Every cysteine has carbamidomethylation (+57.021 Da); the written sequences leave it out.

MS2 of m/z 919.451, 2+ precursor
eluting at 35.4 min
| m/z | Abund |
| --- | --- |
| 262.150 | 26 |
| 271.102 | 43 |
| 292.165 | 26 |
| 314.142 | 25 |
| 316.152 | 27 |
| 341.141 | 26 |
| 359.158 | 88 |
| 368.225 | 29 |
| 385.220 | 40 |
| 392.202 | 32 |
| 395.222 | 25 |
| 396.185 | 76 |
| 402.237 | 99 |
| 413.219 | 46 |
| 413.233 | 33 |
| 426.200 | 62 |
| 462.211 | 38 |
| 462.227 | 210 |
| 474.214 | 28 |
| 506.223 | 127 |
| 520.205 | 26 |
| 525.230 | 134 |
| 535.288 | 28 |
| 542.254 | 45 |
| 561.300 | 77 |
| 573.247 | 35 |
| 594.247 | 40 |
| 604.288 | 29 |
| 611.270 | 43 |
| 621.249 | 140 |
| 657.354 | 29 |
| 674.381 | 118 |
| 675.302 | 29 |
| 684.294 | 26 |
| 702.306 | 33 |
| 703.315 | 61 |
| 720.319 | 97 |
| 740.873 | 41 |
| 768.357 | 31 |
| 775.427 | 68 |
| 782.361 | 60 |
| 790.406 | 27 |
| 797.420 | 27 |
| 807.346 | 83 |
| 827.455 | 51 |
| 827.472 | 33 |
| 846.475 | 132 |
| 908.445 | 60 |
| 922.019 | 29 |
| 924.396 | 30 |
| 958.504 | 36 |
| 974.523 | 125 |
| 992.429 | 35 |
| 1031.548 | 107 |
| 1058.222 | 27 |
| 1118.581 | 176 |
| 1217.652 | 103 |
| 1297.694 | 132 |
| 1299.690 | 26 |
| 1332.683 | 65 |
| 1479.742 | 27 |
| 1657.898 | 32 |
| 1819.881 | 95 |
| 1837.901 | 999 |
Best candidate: TGEAFDVSGQATLVAESR, 99%
PTMs: none
Molecular formula: C77H124N22O30
Bond coverage: 12 of 17
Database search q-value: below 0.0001
Source protein: DUF4139 domain-containing protein (CCNA_01090, A0A0H3C8L8)
Location: 365-382
Observed mass: 1836.887 Da
Order not fixed by the main ion series: T1-A4, A15-E16, S17-R18
What each peak is:
1837.901: p
462.227: y_4
1118.581: y_11
621.249: b_6
846.475: y_8
506.223: b_5
974.523: y_9
674.381: y_6
1031.548: y_10
1217.652: y_12
720.319: b_7
359.158: b_4
807.346: b_8
561.300: y_5
775.427: y_7
1332.683: y_13
992.429: b_10
702.306: b_7-18
657.354: y_6-17
1479.742: y_14
262.150: y_2
341.141: b_4-18

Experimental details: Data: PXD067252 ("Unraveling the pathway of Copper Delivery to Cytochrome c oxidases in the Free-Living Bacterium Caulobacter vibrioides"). Species: Caulobacter vibrioides NA1000. Experimental condition: strain: NA1000; material: whole cells. Proteolytic enzyme: trypsin. Instrument for these spectra: timsTOF Pro.